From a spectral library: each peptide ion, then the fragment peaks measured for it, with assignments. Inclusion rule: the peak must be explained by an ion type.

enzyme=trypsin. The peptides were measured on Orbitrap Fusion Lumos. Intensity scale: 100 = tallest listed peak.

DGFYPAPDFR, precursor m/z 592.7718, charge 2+
120.081	62	imm. F
136.075	13	imm. Y
141.101	2	PA-CO internal
169.096	4	PA internal
173.055	2	b2
175.119	9	y1
292.129	3	a3
302.112	2	b3-H2O
305.161	3	y2-NH3
320.123	27	b3
322.186	36	y2
517.241	5	y4-NH3
534.266	11	y4
605.300	7	y5
685.328	2	y6-NH3
702.355	100	y6
865.422	16	y7
Match confidence: 0.99

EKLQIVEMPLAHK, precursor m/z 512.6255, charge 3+
102.055	7	a1
104.053	17	imm. M
110.071	7	imm. H
129.102	8	y1-H2O
147.112	3	y1
201.122	3	VE-CO internal
209.103	6	AH internal
229.117	4	VE internal
240.134	6	b2-H2O
241.141	2	b4-H2O^2
242.150	9	LQ internal
258.144	2	b2
266.161	9	y2-H2O
282.182	2	PLA internal
284.170	20	y2
322.185	2	LAH internal
337.197	2	y3-H2O
348.696	2	y6^2
353.216	5	b3-H2O
355.203	13	y3
370.243	2	KLQ internal
371.227	4	b3
404.215	2	y7-H2O^2
419.239	11	PLAH internal
468.295	8	y4
481.277	8	b4-H2O
482.267	4	b4-NH3
499.286	10	b4
565.345	100	y5
584.373	2	a5
594.355	20	b5-H2O
612.370	14	b5
693.421	7	b6-H2O
696.385	17	y6
711.439	3	b6
807.419	7	y7-H2O
822.467	12	b7-H2O
825.428	27	y7
840.475	11	b7
924.497	4	y8
Match confidence: 0.99

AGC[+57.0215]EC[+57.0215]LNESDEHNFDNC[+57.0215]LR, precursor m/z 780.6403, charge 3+
101.071	6	a2
102.055	6	imm. E
129.066	13	b2
133.043	61	imm. C(cam)
175.118	19	y1
218.059	14	GC[+57.0215] internal
246.126	17	C[+57.0215]L-CO internal
261.101	10	a3
262.084	12	C[+57.0215]E-CO internal
272.068	14	C[+57.0215]E-H2O internal
274.121	9	C[+57.0215]L internal
289.095	35	b3
290.079	29	C[+57.0215]E internal
388.164	5	C[+57.0215]LN internal
418.137	6	b4
448.233	5	y3
450.112	11	C[+57.0215]EC[+57.0215] internal
562.276	53	y4
677.301	20	y5
816.333	5	y13-H2O^2
824.366	13	y6
881.871	39	y14^2
1075.472	97	y8
1186.505	14	y9-H2O
1204.518	35	y9
1319.537	10	y10
1406.571	70	y11
1517.598	25	y12-H2O
1535.618	31	y12
1632.637	21	y13-NH3
1649.659	100	y13
1745.717	14	y14-NH3
1905.745	31	y15-NH3
1922.771	76	y15
2033.810	36	y16-H2O
Match confidence: 0.99

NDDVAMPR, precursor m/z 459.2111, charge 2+
157.109	4	y1-H2O
175.119	10	y1
202.082	14	a2
213.051	9	b2-NH3
230.077	35	b2
255.144	25	y2-NH3
272.172	25	y2
327.093	5	b3-H2O
328.076	7	b3-NH3
345.103	22	b3
403.211	28	y3
474.248	100	y4
573.316	40	y5
688.342	53	y6
803.372	14	y7
Match confidence: 0.99